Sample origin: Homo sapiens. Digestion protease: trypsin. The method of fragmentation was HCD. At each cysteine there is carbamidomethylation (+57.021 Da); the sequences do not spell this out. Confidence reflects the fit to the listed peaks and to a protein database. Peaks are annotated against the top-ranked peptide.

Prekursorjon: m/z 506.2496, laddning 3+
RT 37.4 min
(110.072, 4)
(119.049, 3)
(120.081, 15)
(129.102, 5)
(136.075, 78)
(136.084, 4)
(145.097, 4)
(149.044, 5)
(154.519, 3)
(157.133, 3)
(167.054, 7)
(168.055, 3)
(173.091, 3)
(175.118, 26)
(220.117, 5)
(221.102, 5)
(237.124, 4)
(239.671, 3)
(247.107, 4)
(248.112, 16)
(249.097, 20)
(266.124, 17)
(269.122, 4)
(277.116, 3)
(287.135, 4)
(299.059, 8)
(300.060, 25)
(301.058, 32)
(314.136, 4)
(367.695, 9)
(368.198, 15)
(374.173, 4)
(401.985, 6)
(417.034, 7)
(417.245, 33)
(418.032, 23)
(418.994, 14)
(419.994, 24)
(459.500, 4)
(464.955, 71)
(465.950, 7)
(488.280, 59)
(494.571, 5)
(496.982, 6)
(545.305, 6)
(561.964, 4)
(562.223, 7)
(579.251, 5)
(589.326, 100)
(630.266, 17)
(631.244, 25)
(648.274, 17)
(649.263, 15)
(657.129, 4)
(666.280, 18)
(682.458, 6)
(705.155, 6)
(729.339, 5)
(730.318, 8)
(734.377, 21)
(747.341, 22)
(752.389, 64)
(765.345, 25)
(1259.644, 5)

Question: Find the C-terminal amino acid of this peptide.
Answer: Arginine (R).

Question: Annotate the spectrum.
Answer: 175.118 y(1) +R | 417.245 y(3) +LQ[+0.9840] | 488.280 y(4) +A | 589.326 y(5) +T | 752.389 y(6) +Y | 266.124 b(2) +QH | 579.251 b(5) +PSE | 666.280 b(6) +S | 765.345 b(7) +V | 287.135 y(2)-NH3 | 734.377 y(6)-H2O | 367.695 y(6)-H2O²⁺ | 248.112 b(2)-H2O | 249.097 b(2)-NH3 | 562.223 b(5)-NH3 | 648.274 b(6)-H2O | 747.341 b(7)-H2O | 374.173 b(7)-H2O²⁺ | 145.097 int TA-CO | 173.091 int TA | 314.136 int PSE | 110.072 immonium H | 136.075 immonium Y

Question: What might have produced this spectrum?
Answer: QHPSESVYTALQ[+0.9840]R
Conf.: confident
Other candidates: -

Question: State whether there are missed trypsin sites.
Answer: None present.

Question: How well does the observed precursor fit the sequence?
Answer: Calculated m/z: 506.2512; error: -3.2 ppm.

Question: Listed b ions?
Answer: b2, b5, b6 and b7.